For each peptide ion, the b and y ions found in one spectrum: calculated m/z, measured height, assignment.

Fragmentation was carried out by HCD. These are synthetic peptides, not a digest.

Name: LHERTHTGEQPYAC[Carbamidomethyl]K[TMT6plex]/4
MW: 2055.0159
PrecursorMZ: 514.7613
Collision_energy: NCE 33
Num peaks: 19
251.15 40 b2
268.66 70 y2++
304.18 20 y3++
354.51 10 b9+++
376.28 180 y1
397.20 110 b10+++
434.23 30 y5++
438.23 20 b7++
466.74 20 b8++
531.26 200 b9++
536.31 390 y2
595.29 999 b10++
607.34 460 y3
643.82 50 b11++
725.35 50 b12++
760.87 20 y11++
770.41 30 y4
774.40 30 b6
1061.51 10 b9

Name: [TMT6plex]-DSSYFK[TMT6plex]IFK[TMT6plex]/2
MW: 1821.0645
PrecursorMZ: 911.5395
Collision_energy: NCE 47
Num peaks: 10
345.20 999 b1
376.28 569 y1
432.23 519 b2
519.26 959 b3
523.34 529 y2
593.83 60 b6++
636.43 210 y3
682.32 759 b4
829.39 380 b5
1186.65 100 b6

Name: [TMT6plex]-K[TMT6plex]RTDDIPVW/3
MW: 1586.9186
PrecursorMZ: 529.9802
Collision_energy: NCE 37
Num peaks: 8
205.10 110 y1
304.17 10 y2
480.31 90 b4++
537.82 999 b5++
594.36 210 b6++
642.89 180 b7++
692.42 60 b8++
1074.63 30 b5

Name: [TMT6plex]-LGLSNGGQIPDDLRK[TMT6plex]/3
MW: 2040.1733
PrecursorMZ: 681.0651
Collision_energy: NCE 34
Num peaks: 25
323.23 999 y3++
343.25 150 b1
376.28 340 y1
380.75 370 y4++
400.28 80 b2
486.79 140 y6++
513.36 110 b3
543.33 40 y7++
600.39 60 b4
607.36 30 y8++
635.87 30 y9++
645.46 60 y3
664.38 90 y10++
714.43 80 b5
760.49 40 y4
764.92 80 y12++
771.46 40 b6
828.48 50 b7
833.46 30 b14++
849.97 140 y14++
956.54 180 b8
972.57 140 y6
1069.62 60 b9
1281.70 60 b11
1396.73 60 b12